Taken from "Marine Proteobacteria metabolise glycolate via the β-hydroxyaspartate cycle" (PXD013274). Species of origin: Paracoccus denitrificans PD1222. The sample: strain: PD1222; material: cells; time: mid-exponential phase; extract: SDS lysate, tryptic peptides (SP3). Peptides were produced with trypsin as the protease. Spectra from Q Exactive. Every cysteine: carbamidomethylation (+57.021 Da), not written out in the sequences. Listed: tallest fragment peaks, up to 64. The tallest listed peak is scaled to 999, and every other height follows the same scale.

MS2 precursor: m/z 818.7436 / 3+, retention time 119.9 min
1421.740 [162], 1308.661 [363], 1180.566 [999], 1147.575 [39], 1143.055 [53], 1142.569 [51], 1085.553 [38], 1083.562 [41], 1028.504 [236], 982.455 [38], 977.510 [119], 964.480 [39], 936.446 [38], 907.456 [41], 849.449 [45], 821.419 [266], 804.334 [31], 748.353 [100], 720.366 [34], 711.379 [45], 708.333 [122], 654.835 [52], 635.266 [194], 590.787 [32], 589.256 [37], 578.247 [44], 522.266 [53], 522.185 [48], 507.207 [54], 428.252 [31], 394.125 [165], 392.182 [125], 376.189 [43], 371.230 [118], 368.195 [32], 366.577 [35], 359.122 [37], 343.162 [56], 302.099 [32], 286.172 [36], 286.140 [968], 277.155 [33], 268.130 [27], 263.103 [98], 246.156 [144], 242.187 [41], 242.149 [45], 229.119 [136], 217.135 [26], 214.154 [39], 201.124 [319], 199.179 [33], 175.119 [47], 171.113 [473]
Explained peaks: 175.12 y1; 246.16 y2; 522.27 y4; 708.33 y6; 821.42 y7; 936.45 y8; 1180.57 y10; 590.79 y10++; 1308.66 y11; 654.84 y11++; 1421.74 y12; 711.38 y12++; 849.45 y14++; 964.48 y16++; 1028.50 y18++; 1142.57 y20++; 171.11 b2; 286.14 b3; 268.13 b3-H2O; 201.12 internal-LD-CO; 229.12 internal-LD; 242.15 internal-LGA; 242.19 internal-IK; 263.10 internal-FD; 277.16 internal-YL; 302.10 internal-ADD; 359.12 internal-GADD; 376.19 internal-FDI; 392.18 internal-DYL; 394.13 internal-DDY; 507.21 internal-DDYL
Sequence: GLDLGADDYLIKPFDIGEFEAR, almost certain
Modified residues: none
Chemical formula: C112H168N26O36
Explained intensity: 81%
Source protein: Two component transcriptional regulator, winged helix family (Pden_0310, A1AYT0)
Organism: Paracoccus denitrificans
Order not shown by the fragments: G1-L2, G5-A6, Y9-L10, P13-F14, G17-E18, F19-E20